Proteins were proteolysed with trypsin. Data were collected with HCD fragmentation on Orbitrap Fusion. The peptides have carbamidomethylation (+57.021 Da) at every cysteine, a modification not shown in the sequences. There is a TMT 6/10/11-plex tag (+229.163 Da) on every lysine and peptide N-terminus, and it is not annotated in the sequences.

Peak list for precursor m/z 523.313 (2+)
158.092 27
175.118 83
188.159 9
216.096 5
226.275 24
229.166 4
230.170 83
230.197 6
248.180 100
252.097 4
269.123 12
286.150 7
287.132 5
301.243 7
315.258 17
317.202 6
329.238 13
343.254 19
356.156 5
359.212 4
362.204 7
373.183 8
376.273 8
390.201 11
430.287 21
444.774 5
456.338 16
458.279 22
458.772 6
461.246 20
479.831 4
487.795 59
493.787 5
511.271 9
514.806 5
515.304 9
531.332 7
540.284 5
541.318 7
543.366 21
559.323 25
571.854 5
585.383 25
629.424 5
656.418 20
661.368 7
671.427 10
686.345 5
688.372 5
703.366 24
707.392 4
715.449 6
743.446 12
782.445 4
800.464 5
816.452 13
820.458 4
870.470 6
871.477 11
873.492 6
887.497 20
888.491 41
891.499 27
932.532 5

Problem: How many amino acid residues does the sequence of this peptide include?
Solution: Its length is 7 residues.

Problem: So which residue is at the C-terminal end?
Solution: R, arginine.

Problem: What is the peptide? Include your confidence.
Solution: ILEASQR - fairly high

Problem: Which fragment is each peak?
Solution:
- 158.092: y1-NH3
- 175.118: y1
- 230.170: cleaved tag
- 286.150: y2-NH3
- 287.132: y5-NH3++
- 315.258: a1
- 343.254: b1
- 373.183: y3-NH3
- 456.338: b2
- 461.246: y4
- 514.806: parent-NH3++
- 585.383: b3
- 656.418: b4
- 686.345: y6-NH3
- 703.366: y6
- 743.446: b5

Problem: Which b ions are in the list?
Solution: b1, b2, b3, b4 and b5.

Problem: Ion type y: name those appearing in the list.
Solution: y1, y4 and y6.

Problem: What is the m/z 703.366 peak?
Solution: That's y6 at m/z 703.366, in other words the last 6 residues (LEASQR), charge 1+.

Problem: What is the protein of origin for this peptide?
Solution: CASP8-associated protein 2 (CASP8AP2, Q9UKL3), residues 277 to 283.